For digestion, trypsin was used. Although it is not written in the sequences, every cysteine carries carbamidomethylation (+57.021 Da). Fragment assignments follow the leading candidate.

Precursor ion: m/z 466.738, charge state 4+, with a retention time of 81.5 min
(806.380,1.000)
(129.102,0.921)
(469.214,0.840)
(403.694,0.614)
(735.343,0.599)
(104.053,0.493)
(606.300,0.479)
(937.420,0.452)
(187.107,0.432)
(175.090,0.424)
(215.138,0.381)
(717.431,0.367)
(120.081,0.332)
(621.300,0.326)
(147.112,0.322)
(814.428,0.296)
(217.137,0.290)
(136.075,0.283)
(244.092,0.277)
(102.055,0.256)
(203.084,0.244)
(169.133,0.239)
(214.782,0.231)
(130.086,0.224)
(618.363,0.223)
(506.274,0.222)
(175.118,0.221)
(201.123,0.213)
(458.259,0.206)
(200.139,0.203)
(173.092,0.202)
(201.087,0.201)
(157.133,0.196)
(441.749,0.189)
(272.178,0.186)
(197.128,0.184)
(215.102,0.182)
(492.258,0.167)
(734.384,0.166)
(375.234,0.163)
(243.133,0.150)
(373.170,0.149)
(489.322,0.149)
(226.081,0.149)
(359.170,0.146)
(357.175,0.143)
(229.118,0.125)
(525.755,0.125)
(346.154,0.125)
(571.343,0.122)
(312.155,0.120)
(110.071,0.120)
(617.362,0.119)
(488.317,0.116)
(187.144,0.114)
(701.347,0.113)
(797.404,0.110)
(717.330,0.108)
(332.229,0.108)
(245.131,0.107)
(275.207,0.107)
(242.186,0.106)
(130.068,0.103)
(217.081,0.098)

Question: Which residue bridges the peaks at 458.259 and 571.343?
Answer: Measured gap 113.084 versus residue mass 113.084: a match to leucine or isoleucine (L/I).

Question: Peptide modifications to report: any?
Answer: Negative.

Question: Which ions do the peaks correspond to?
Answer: 147.112 is y1, 275.207 is y2, 332.229 is y3, 492.258 is y4, 606.300 is y5, 735.343 is y6, 806.380 is y7, 403.694 is y7²⁺, 937.420 is y8, 469.214 is y8²⁺, 525.755 is y9²⁺, 242.186 is b2, 458.259 is b4, 571.343 is b5, 814.428 is b7, 129.102 is y1-H2O, 130.086 is y1-NH3, 717.330 is y6-H2O, 359.170 is y6-H2O²⁺, 797.404 is b7-NH3, 621.300 is b11-NH3²⁺, 173.092 is int(AE-CO), 175.090 is int(MA-CO), 187.144 is int(TL-CO), 197.128 is int(TL-H2O), 201.087 is int(AE), 203.084 is int(MA), 215.138 is int(TL), 217.081 is int(DT), 217.137 is int(IM-CO), 226.081 is int(NE-H2O), 243.133 is int(EI), 244.092 is int(NE), 245.131 is int(IM), 346.154 is int(CGK), 357.175 is int(LNE), 102.055 is E immonium, 104.053 is M immonium

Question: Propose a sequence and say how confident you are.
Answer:
#1 LKDTLNEIMAENCGKK [0.99]

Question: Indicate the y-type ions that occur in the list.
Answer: y1, y2, y3, y4, y5, y6, y7, y8 and y9.